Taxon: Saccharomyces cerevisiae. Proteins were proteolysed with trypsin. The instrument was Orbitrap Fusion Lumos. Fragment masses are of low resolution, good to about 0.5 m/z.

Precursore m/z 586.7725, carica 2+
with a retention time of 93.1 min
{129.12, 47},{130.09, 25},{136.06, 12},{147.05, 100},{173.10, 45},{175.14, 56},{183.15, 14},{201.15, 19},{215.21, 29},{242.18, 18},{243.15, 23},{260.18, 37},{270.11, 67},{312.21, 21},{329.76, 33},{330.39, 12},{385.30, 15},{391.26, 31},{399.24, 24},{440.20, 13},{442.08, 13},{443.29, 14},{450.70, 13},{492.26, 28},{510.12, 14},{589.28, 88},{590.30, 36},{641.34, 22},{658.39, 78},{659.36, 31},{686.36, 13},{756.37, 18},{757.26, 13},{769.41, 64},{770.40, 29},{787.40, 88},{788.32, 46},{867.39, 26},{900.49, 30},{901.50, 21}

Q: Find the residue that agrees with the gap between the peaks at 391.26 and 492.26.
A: The match is threonine (T): gap 101.00, residue mass 101.05.

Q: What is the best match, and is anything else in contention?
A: SSLES(ph)PTMLK
Match confidence: 99%
Could also be: none

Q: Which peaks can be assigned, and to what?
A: 147.05 = y1 or a2, 787.40 = y7-H3PO4, 589.28 = y5, 658.39 = y6-H3PO4, 270.11 = b3-H2O, 175.14 = b2, 129.12 = y1-H2O, 788.32 = y7-H3PO4 isotope, 260.18 = y2 or a3, 590.30 = y5 isotope, 329.76 = y6-H3PO4++, 391.26 = y3, 659.36 = y6-H3PO4 isotope, 900.49 = y8-H3PO4, 492.26 = y4, 867.39 = y7-H2O, 399.24 = b4-H2O, 243.15 = y2-NH3, 901.50 = y8-H3PO4 isotope, 756.37 = y6, 242.18 = y2-H2O, 443.29 = y7++, 450.70 = y8-H3PO4++